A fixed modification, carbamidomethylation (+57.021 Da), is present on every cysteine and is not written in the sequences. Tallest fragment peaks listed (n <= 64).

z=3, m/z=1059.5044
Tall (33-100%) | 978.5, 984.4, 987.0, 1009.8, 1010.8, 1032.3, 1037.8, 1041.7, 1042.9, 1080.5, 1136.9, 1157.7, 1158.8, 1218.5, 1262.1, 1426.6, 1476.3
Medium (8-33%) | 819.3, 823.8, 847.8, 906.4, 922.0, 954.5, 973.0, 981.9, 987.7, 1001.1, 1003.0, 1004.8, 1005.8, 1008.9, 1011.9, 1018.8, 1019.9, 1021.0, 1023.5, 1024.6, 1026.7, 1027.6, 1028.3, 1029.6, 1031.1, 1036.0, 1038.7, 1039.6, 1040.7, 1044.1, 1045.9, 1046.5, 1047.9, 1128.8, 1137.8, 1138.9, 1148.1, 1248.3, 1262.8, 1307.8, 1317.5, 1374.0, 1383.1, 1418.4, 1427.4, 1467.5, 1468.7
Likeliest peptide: LIVSNQSYLGENGRPLQAVNEM(ox)DDVDFH (confidence 0.90)
PTMs: oxidation on M22 | Chemical formula: C136H210N38O48S | Calculated mass: 3175.4880 Da | Matched intensity: 21% | Bonds covered: 8 of 27 | Measured neutral mass: 3175.491 Da | Order not fixed by the main ion series: V3-S4, N5-Q6, S7-Y8, G10-E11, N12-V19, E21-H28
Matched peaks:
  984.4 y(26)+++
  987.0 y(17)++
  1021.0 b(19)++
  1023.5 y(8)+
  1080.5 y(19)++
  1136.9 y(20)++
  1262.1 y(22)++
  1383.1 y(24)++

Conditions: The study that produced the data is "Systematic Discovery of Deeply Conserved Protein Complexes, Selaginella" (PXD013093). Organism: Selaginella moellendorffii. Sample details: run type: fraction series; material: green tissue; extract: native protein extract, size exclusion chromatography; fraction: SEC fraction 30. Digested with trypsin. Analysis was carried out on Orbitrap Fusion Lumos. Fragments were measured at unit resolution, so match them within 0.5 m/z.